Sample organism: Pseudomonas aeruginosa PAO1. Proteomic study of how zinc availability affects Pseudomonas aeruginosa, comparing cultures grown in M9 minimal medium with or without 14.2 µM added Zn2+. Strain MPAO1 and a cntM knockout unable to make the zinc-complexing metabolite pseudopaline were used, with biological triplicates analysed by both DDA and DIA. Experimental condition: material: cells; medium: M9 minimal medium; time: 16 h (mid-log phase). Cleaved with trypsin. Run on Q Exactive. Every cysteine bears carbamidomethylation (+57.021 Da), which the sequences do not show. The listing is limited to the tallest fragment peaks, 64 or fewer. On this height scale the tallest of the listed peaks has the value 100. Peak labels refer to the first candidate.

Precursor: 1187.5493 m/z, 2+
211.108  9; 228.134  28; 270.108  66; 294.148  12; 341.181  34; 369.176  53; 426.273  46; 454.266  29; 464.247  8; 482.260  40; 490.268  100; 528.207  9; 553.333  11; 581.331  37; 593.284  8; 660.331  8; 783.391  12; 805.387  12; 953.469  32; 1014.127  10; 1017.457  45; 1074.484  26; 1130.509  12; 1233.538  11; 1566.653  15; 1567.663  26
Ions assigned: 294.148 (y2), 490.268 (y4), 805.387 (y6), 1017.457 (y8), 1233.538 (y10), 1566.653 (y13), 228.134 (b2), 426.273 (y4-CH4SO), 953.469 (y8-CH4SO), 211.108 (b2-NH3), 270.108 (internal PGD), 369.176 (internal PGDV), 482.260 (internal PGDVL), 528.207 (internal PDWE), 581.331 (internal PGDVLV), 1567.663 (y13 13C)
Plausible peptides:
* VQPGDVLVSDMTDPDWEPVM(ox)K | 90%
Mods: oxidation on M20
Formula: C103H160N24O36S2
Theoretical neutral mass: 2373.0868 Da
Mass error: -1.2 ppm
Intensity explained: 77%
Cleavages seen: 7 of 20
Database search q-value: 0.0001
From protein: Phosphoenolpyruvate synthase (ppsA, Q02KR1)
Protein positions: 383-403
Organism: Pseudomonas aeruginosa
Neutral mass: 2373.084 Da
Stretches of unproven order: V1-Q2, P3-V8, S9-M11, T12-D13, P14-D15, W16-E17, P18-V19, M20-K21